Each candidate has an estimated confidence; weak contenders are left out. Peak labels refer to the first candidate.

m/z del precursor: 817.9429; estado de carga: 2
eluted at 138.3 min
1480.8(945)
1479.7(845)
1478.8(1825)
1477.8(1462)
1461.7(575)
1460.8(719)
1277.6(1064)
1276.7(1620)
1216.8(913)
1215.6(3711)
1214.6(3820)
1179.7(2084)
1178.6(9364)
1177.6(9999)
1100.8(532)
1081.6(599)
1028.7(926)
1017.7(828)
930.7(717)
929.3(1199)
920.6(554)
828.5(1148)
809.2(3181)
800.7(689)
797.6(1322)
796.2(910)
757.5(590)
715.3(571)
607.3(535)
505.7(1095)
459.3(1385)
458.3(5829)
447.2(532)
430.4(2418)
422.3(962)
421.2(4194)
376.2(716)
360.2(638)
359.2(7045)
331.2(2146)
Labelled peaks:
- y_3, 421.2
- y_5, 607.3
- y_8, 920.6
- y_10, 1177.6
- y_11, 1276.7
- b_1, 359.2
- b_2, 458.3
- b_4, 715.3
- b_5, 828.5
- b_7, 1028.7
- b_9, 1214.6
- b_11, 1460.8
- b_8-H2O, 1081.6
- a_1, 331.2
- a_2, 430.4
- a_5, 800.7
- precursor-H2O(2+), 809.2
- b_1 isotope, 360.2
- y_3 isotope, 422.3
- b_2 isotope, 459.3
- y_10 isotope, 1178.6
- y_11 isotope, 1277.6
- b_11 isotope, 1461.7
Assignment: [TMT6plex]-EVPC[Carbamidomethyl]LTVADFVR - firm, 99%
Modifications: a TMT 6/10/11-plex tag on the N-terminus and carbamidomethylation on C4
Theoretical neutral mass: 1633.8701 Da
Bonds covered: 7 of 11
Protein: Inactive tyrosine-protein kinase PEAK1 (PEAK1, Q9H792)
Taxon: Homo sapiens

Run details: Sample source (organism): Homo sapiens. For digestion, trypsin was used. The fragmentation method was CID, and the measurements were made on Orbitrap Fusion. The fragment scans are low resolution (about ±0.5 m/z).